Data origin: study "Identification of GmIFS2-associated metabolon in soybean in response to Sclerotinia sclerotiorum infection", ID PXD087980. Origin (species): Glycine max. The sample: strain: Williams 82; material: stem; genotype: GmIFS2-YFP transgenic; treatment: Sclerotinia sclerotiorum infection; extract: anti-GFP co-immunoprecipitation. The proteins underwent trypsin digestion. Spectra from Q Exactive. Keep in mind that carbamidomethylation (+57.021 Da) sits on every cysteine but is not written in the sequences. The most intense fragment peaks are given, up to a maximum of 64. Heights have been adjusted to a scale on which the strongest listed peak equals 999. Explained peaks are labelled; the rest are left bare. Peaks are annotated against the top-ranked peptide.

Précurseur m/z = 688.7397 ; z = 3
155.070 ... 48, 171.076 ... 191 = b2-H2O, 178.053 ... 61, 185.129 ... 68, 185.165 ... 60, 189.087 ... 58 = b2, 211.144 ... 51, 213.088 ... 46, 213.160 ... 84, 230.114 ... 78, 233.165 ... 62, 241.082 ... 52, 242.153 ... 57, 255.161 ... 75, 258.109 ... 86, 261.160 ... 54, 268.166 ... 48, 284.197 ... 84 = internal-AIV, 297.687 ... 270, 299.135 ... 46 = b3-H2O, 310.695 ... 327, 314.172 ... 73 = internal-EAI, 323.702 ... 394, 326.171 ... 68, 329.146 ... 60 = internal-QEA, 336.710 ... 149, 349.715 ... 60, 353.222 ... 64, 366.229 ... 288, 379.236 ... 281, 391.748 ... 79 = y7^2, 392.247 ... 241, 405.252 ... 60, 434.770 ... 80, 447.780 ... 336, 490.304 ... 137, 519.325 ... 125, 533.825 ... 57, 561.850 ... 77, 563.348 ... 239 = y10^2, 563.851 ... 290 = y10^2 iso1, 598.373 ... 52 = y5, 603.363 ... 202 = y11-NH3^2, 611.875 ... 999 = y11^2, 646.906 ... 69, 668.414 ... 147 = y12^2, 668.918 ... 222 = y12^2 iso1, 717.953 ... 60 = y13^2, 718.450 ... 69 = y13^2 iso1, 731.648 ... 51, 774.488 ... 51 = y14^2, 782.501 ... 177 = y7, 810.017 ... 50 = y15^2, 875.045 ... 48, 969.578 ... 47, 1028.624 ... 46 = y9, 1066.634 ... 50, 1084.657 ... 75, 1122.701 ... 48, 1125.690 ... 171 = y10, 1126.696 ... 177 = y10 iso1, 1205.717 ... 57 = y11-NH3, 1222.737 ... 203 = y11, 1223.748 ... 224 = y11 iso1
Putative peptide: STQEAIVLPPFVALAVRPR
Reliability: 99%
Modified residues: none; Formula: C95H158N26O25; Monoisotopic mass: 2063.1891 Da; Error: +3.9 ppm; Intensity explained: 48%; Bond coverage: 10 of 18; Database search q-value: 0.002